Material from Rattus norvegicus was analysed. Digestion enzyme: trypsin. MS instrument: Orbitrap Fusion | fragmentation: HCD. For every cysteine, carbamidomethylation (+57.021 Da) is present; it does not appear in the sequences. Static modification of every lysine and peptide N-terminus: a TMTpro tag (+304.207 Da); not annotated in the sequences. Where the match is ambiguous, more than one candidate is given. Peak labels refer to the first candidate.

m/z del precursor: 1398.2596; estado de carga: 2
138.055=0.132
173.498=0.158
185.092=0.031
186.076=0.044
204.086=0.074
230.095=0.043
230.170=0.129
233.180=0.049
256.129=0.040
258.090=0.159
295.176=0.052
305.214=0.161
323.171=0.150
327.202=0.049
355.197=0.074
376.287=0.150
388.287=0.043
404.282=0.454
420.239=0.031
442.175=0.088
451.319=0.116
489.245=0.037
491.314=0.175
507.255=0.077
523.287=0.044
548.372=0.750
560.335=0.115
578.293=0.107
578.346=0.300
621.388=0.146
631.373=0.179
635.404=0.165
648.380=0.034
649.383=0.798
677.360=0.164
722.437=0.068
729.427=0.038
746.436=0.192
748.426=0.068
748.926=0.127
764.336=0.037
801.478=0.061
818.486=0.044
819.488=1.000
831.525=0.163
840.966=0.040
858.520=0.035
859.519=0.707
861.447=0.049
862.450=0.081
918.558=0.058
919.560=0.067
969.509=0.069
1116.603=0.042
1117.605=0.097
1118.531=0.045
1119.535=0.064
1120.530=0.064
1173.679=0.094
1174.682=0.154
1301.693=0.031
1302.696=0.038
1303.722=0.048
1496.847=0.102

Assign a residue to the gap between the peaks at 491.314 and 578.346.
Gap of 87.032 observed, consistent with residue mass 87.032 for serine (S).

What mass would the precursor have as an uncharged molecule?
It is 2794.505 Da, since (m/z − 1.00728) × 2 gives that value.

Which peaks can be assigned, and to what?
819.488 [y(5)], 649.383 [b(4)], 548.372 [y(2)], 859.519 [b(6)], 404.282 [b(1)], 578.346 [b(3)], 746.436 [b(5)], 631.373 [b(4)-H2O], 491.314 [b(2)], 635.404 [y(3)], 831.525 [a(6)], 305.214 [intact tag], 258.090 [int PC], 376.287 [a(1)], 323.171 [int PGPA], 621.388 [a(4)], 451.319 [y(1)], 560.335 [b(3)-H2O], 1173.679 [y(9)], 442.175 [int PCPS], 507.255 [int PSPGPA], 355.197 [int PSAV], 748.426 [y(13)²⁺], 722.437 [y(4)], 919.560 [y(6)+i], 801.478 [y(5)-H2O], 918.558 [y(6)], 523.287 [int PAPSAV], 230.095 [int PC-CO], 1116.603 [b(8)], 256.129 [int SAP], 185.092 [int PS]

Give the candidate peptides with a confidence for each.
1) VSSAPIPCPSPGPAPSAVPSSPK (99%)